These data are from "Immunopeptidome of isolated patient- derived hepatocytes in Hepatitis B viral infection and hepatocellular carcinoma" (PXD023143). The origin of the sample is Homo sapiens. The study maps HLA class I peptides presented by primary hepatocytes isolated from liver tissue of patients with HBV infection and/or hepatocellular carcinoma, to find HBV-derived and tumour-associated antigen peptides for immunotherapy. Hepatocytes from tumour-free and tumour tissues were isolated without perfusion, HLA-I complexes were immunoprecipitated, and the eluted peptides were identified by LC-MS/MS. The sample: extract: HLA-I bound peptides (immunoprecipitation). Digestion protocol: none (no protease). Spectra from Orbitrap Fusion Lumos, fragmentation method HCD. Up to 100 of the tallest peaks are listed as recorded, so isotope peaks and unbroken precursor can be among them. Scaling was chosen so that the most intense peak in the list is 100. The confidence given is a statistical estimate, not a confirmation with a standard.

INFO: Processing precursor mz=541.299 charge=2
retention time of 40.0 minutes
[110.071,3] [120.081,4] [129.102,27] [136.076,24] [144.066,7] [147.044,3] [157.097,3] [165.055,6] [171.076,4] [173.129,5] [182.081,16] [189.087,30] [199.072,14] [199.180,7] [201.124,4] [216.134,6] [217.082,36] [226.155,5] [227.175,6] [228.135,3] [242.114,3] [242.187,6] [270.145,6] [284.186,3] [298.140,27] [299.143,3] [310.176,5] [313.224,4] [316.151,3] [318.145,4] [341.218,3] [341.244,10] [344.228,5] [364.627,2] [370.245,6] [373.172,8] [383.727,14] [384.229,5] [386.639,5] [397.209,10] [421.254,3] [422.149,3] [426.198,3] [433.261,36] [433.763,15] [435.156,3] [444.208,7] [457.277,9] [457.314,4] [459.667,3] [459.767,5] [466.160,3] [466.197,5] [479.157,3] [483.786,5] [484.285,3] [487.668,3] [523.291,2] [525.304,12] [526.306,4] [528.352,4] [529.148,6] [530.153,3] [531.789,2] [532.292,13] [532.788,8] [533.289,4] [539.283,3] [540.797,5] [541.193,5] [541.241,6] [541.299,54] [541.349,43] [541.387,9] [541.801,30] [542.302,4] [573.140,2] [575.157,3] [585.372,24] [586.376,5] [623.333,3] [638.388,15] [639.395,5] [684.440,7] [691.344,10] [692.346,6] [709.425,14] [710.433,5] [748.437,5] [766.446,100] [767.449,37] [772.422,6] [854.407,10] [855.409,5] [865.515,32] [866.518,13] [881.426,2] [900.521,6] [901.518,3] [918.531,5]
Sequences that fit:
  DTVGALKSKY (prob. 0.99)
PTMs: none | Calculated monoisotopic mass: 1080.5815 Da | Backbone bonds with an ion: 9 of 9 | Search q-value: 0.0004 | Neutral mass: 1080.583 Da
Peak assignments: y1 = 182.081, y2 = 310.176, y3 = 397.209, y4 = 525.304, y5 = 638.388, y6 = 709.425, y7 = 766.446, y7²⁺ = 383.727, y8 = 865.515, y8²⁺ = 433.261, y9²⁺ = 483.786, b2 = 217.082, b3 = 316.151, b4 = 373.172, b5 = 444.208, b8 = 772.422, b9 = 900.521, y7-H2O = 748.437, b2-H2O = 199.072, b3-H2O = 298.140, b5-H2O = 426.198, b6-H2O = 539.283, a2 = 189.087, parent-H2O²⁺ = 532.292, parent²⁺ = 541.299, internal VG-CO = 129.102, internal VG = 157.097, internal TV-CO = 173.129, internal TV = 201.124, internal KS = 216.134, internal VGA = 228.135, internal LK = 242.187, internal ALK = 313.224, internal VGAL = 341.218, internal KSK = 344.228, internal GALK = 370.245, internal LKSK = 457.314, immonium Y = 136.076, b3-H2O 13C = 299.143, y7²⁺ 13C = 384.229, y8²⁺ 13C = 433.763, y9²⁺ 13C = 484.285, y4 13C = 526.306, parent²⁺ 13C = 541.801, parent²⁺ 13C2 = 542.302, y5 13C = 639.395, y6 13C = 710.433, y7 13C = 767.449, y8 13C = 866.518, b9 13C = 901.518